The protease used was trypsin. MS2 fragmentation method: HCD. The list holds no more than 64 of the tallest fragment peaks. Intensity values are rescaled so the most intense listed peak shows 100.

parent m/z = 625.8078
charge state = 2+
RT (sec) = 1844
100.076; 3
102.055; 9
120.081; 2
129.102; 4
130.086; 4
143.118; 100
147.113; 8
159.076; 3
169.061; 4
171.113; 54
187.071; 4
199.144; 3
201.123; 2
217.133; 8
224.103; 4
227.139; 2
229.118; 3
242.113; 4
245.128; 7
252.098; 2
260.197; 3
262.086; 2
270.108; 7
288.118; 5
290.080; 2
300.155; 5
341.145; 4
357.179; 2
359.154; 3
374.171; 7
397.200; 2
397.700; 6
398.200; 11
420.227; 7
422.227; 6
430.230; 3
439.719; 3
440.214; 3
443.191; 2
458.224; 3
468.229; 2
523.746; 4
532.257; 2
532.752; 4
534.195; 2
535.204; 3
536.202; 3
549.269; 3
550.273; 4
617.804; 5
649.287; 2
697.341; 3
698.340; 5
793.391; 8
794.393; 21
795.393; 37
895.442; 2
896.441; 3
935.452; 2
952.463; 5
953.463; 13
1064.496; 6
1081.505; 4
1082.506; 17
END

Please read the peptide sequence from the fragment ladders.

Precursor m/z 625.8078, charge 2+, neutral mass 1249.601 Da.

With water plus a proton (19.018) as the starting point, the y ladder from the C-terminus reads:
y1 147.113: +128.095 = K
y2 260.197: +113.084 = L/I
y3 420.227: +160.030 = C(+57.02)
y4 549.269: +129.042 = E
y6 793.391: +244.122 = possibly F + P, or L/I + M
MH+ exceeds the last y ion by 457.22, corresponding to a stretch that the mass alone does not identify

b-ion ladder, read starting at the N-terminus, from a single proton (1.007):
b2 171.113: +170.106 = possibly A + V, or G + L/I
b3 300.155: +129.042 = E
b4 357.179: +57.024 = G
b5 458.224: +101.045 = T

What the steps support is [170.106]EGT[244.122]EC[Carbamidomethyl]LK; they leave the rest open. Any L could be I.

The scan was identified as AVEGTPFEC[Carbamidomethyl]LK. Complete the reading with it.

170.106 Da is AV, whose residues add up to 170.106.
244.122 Da is PF, whose residues add up to 244.121.
Peptide mass: 1249.601 Da (calculated).

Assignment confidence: 99%
Peak identities:
a2+: 143.118
b2+: 171.113
E immonium: 102.055
y1+: 147.113
y6+: 793.391
PF-CO internal: 217.133
EGT-H2O internal: 270.108
PFE internal: 374.171
y3+: 420.227
PF internal: 245.128
b3+: 300.155
EGT internal: 288.118
EG-H2O internal: 169.061
y1-H2O+: 129.102
EG internal: 187.071
y1-NH3+: 130.086
VE internal: 229.118
y2+: 260.197
y4+: 549.269
b5+: 458.224
b5-H2O+: 440.214
GT internal: 159.076
a5+: 430.230
VE-CO internal: 201.123
y6++: 397.200
EC[Carbamidomethyl]-CO internal: 262.086
EC[Carbamidomethyl] internal: 290.080
b4+: 357.179
F immonium: 120.081